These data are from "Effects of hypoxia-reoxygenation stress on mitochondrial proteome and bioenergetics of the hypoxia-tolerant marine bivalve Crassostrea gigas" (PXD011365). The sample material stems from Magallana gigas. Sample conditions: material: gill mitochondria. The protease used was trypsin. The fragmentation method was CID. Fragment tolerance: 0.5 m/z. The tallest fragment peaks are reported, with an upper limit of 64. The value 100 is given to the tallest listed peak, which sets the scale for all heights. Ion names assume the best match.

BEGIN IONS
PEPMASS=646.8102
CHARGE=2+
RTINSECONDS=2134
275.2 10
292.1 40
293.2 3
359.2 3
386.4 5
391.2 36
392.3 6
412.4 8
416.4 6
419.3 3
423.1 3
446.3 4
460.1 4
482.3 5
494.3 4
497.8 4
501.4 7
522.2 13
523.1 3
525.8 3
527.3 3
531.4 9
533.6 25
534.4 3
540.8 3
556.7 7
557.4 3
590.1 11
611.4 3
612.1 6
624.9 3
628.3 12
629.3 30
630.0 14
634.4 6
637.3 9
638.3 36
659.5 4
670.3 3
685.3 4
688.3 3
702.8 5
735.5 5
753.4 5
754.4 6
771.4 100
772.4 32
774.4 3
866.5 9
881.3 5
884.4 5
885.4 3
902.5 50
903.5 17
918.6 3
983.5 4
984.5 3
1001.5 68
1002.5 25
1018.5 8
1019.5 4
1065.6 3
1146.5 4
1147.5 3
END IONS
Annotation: 275.2 y2+ +QK | 412.4 y3+ +H | 527.3 y4+ +D | 771.4 y6+ +PF | 902.5 y7+ +M | 1001.5 y8+ +V | 292.1 b2+ +YQ | 391.2 b3+ +V | 522.2 b4+ +M | 1018.5 b8+ | 1146.5 b9+ +Q | 753.4 y6-H2O+ | 754.4 y6-NH3+ | 884.4 y7-H2O+ | 983.5 y8-H2O+ | 494.3 a4+ | 638.3 parent-H2O++ | 392.3 b3+ isotope | 523.1 b4+ isotope | 772.4 y6+ isotope | 903.5 y7+ isotope | 1002.5 y8+ isotope | 1019.5 b8+ isotope | 1147.5 b9+ isotope
First choice: YQVMPFDHQK - near certain, 99%
Error: +3.0 ppm
Matched intensity: 67%
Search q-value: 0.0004
Precursor neutral mass: 1291.606 Da